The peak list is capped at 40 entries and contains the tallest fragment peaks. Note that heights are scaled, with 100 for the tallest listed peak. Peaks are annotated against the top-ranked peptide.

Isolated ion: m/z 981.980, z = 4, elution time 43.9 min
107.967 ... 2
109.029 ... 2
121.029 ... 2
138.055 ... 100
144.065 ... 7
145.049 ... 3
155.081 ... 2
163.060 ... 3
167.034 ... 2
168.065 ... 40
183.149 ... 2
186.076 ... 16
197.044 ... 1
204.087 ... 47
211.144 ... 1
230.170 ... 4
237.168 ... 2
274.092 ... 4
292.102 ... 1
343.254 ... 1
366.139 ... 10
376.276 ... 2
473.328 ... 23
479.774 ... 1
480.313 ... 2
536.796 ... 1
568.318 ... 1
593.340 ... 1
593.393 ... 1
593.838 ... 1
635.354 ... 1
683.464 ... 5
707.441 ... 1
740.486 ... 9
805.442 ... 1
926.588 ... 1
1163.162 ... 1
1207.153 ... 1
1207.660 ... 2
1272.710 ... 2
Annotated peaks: no assignments
Top candidate: no peptide assigned
Neutral mass: 3923.891 Da

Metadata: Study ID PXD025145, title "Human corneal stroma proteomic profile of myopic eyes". The analysed material came from Homo sapiens. Conditions of this sample: run type: fraction series; material: corneal stroma tissue (surgical lenticule); clinical group: myopia; tmt channels: low myopia (3 pools) and high myopia (3 pools); fraction: fraction 11. Enzyme used for proteolysis: trypsin. Peptides were fragmented with HCD and the spectra were recorded on Q Exactive.